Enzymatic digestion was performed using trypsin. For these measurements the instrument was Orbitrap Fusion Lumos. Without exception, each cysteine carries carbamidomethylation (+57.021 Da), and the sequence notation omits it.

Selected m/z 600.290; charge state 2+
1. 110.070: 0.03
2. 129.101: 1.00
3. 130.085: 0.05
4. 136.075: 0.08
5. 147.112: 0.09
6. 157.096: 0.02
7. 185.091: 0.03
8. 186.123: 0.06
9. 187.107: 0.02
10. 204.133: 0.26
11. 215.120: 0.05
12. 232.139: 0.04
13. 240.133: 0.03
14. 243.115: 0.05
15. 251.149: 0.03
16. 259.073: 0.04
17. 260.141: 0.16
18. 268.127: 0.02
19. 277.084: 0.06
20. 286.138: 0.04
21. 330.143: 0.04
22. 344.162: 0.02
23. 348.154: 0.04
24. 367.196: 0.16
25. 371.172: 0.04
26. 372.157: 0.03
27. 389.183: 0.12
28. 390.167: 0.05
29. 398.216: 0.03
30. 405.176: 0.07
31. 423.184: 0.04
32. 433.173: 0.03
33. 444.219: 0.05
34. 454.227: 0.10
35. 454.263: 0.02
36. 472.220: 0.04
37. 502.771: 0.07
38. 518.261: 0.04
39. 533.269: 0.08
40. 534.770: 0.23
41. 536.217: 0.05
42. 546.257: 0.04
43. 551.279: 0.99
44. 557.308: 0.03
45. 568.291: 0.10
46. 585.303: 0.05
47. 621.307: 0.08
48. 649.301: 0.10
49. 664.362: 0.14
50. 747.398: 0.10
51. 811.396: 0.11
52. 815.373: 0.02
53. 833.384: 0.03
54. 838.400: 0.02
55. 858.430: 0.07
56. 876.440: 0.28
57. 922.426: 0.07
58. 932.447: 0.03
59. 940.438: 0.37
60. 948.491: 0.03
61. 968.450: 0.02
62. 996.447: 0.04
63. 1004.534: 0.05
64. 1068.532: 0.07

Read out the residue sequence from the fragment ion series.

For precursor m/z 600.290 and charge 2+: neutral mass 1198.565 Da.

y ladder, read from the C-terminal end, beginning with water plus a proton (19.018):
y1 147.112: +128.094 = K
y2 204.133: +57.021 = G
y3 367.196: +163.063 = Y
y4 454.227: +87.031 = S
y5 551.279: +97.052 = P
y6 664.362: +113.083 = L/I
y7 811.396: +147.034 = M(+15.99)
y8 940.438: +129.042 = E
y9 1068.532: +128.094 = K
Between the last y ion and the whole peptide (MH+): 131.04 = M

The b series goes from the N-terminus, and its starting value is a proton (1.007):
b2 260.141: +259.134 = a gap that could be K + M
b3 389.183: +129.042 = E
b4 536.217: +147.034 = M(+15.99)
b5 649.301: +113.084 = L/I
b7 833.384: +184.083 = a gap that could be P + S
b8 996.447: +163.063 = Y
From the last b ion to the whole peptide (MH+, less water): 185.12 = a gap that could be G + K

Match = MKEM[Oxidation]IPSYGK, mass (calc.) = 1198.573 Da. These steps cannot tell L from I.

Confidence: firm, 99%
Marked peaks: 129.10 y1-H2O; 130.09 y1-NH3; 136.08 imm(Y); 147.11 y1; 157.10 int. PS-CO; 185.09 int. PS; 186.12 y2-H2O; 187.11 y2-NH3; 204.13 y2; 243.12 b2-NH3; 259.07 int. EM[Oxidation]-H2O; 260.14 b2; 277.08 int. EM[Oxidation]; 330.14 int. PSY-H2O; 348.15 int. PSY; 367.20 y3; 371.17 b3-H2O; 372.16 b3-NH3; 389.18 b3; 390.17 int. EM[Oxidation]I; 405.18 int. KEM[Oxidation]; 454.23 y4; 472.22 b4-CH4SO; 502.77 y9-CH4SO++; 518.26 int. KEM[Oxidation]I; 533.27 y5-H2O; 534.77 y9++; 536.22 b4; 551.28 y5; 568.29 precursor-CH4SO++; 585.30 b5-CH4SO; 621.31 a5; 649.30 b5; 664.36 y6; 747.40 y7-CH4SO; 811.40 y7; 815.37 b7-H2O; 833.38 b7; 876.44 y8-CH4SO; 922.43 y8-H2O; 932.45 b8-CH4SO; 940.44 y8; 968.45 a8; 996.45 b8; 1004.53 y9-CH4SO; 1068.53 y9